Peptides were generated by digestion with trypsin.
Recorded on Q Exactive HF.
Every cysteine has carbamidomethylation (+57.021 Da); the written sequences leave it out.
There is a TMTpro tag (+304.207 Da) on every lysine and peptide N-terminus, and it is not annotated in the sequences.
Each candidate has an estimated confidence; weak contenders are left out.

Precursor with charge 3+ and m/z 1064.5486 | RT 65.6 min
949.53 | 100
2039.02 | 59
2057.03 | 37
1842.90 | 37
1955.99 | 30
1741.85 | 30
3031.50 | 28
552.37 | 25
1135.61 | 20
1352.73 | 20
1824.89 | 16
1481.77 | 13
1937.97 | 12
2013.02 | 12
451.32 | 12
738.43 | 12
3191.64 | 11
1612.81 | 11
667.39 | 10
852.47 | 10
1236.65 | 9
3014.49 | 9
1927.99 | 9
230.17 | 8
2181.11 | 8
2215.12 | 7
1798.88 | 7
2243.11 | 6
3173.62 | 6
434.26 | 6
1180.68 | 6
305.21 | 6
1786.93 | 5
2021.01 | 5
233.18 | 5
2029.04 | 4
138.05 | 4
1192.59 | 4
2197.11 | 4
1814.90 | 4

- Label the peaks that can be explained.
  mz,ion
451.32,y1 +K
552.37,y2 +T
667.39,y3 +D
738.43,y4 +A
852.47,y5 +N
949.53,y6 +P
1135.61,y7 +W
1236.65,y8 +T
434.26,b1 +E
1180.68,b5
1352.73,b7 +GD
1481.77,b8 +E
1612.81,b9 +M
1741.85,b10 +E
1842.90,b11 +T
1955.99,b12 +L
2057.03,b13 +T
2243.11,b14 +W
1824.89,b11-H2O
1937.97,b12-H2O
2039.02,b13-H2O
1814.90,a11
1927.99,a12
2029.04,a13
2215.12,a14
3191.64,parent
305.21,whole tag

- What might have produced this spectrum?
  - EGEQKGDEMETLTWPNADTK	99%

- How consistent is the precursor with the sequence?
  Compared with the calculated m/z (1064.5497), the error amounts to -1.1 ppm.

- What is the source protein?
  Sodium-dependent phosphate transporter 1 (Slc20a1, Q9JJP0), residues 439 to 458.

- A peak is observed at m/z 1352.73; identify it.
  m/z 1352.73 is due to b7, that is, the first 7 residues (EGEQKGD), charge 1+.